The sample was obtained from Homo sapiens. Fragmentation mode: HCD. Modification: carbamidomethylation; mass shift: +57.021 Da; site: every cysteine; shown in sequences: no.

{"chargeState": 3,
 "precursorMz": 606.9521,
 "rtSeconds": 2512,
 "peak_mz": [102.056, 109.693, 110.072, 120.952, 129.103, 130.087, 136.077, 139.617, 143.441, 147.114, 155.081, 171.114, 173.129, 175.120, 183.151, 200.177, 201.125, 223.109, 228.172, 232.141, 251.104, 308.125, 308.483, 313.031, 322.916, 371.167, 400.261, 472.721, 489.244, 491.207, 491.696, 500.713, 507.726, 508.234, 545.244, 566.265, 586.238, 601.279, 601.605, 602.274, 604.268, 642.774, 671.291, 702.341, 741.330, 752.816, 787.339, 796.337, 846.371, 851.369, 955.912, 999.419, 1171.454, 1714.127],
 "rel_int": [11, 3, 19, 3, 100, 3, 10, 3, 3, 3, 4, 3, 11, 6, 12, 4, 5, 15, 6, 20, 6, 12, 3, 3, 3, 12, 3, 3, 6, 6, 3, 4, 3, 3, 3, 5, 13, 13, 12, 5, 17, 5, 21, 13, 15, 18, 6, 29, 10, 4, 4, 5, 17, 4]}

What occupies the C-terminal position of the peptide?
Residue: arginine (R).

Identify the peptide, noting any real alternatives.
KVSYGIGDEEHDQEGR
How sure: high, 99%
Could also be: none

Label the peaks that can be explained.
- imm(E), 102.056
- imm(H), 110.072
- imm(Y), 136.077
- int. GI, 171.114
- y1, 175.120
- a2, 200.177
- int. SY-28, 223.109
- b2, 228.172
- y2, 232.141
- int. SY, 251.104
- int. SYG, 308.125
- y6^2, 371.167
- y4, 489.244
- y8-18^2, 491.207
- y8-17^2, 491.696
- y10^2, 586.238
- precursor-17^3, 601.279
- y5, 604.268
- y11^2, 642.774
- y12^2, 671.291
- y6, 741.330
- y13^2, 752.816
- y14-18^2, 787.339
- y14^2, 796.337
- y8, 999.419
- y10, 1171.454

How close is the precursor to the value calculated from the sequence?
Using the theoretical m/z of 606.9466, one obtains an error of +9.0 ppm.

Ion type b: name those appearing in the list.
b2.